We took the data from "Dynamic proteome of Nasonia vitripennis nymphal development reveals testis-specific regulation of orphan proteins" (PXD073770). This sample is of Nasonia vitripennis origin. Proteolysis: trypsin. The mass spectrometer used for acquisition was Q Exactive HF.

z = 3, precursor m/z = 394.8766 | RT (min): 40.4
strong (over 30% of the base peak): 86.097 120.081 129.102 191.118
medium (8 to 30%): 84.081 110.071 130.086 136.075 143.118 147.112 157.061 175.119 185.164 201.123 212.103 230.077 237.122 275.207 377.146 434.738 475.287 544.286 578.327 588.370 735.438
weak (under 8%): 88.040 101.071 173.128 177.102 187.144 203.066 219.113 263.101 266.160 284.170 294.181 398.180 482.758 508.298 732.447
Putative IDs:
  AFDNFIAEKK 99%
PTMs: none | Chemical formula: C55H83N13O16 | Precursor error: -0.1 ppm | Intensity explained: 67%
Annotation: 84.08 (K-NH3 immonium) | 86.10 (L/I immonium) | 88.04 (D immonium) | 120.08 (F immonium) | 129.10 (y(1)-H2O) | 130.09 (y(1)-NH3) | 147.11 (y(1)) | 191.12 (a(2)) | 219.11 (b(2)) | 230.08 (int DN) | 263.10 (int FD) | 275.21 (y(2)) | 377.15 (int FDN) | 475.29 (y(4)) | 482.76 (y(8)++) | 588.37 (y(5)) | 735.44 (y(6))